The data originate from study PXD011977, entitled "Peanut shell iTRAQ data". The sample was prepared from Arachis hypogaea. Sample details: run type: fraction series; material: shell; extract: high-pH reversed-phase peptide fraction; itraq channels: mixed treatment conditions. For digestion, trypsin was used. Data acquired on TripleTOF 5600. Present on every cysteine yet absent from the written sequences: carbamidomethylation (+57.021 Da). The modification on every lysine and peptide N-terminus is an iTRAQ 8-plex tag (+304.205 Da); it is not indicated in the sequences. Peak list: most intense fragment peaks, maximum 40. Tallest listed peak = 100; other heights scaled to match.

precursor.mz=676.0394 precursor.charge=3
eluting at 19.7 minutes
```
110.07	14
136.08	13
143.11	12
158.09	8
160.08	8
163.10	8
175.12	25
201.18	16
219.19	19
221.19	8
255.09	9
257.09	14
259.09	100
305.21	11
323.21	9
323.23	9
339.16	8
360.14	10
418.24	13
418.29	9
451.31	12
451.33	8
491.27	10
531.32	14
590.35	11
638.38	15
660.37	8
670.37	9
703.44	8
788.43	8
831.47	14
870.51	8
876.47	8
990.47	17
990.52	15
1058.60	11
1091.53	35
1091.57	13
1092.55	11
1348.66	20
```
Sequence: EGVIQHSTINNLAIGR
Confidence: highly likely, 90%
Mods: only the fixed ones
Theoretical neutral mass: 2025.1274 Da
Precursor mass error: -15.3 ppm
Matched intensity: 20%
Bond coverage: 6 of 15
Observed mass: 2025.096 Da
Order not shown by the fragments: E1-G2, Q5-H6, S7-T8, I9-G15
Labelled peaks: {"110.07": "Imm-H", "175.12": "y1", "305.21": "cleaved tag", "491.27": "b2", "590.35": "b3", "670.37": "prec-NH3³⁺", "703.44": "b4", "788.43": "y15-NH3²⁺", "870.51": "y8", "1058.60": "y10"}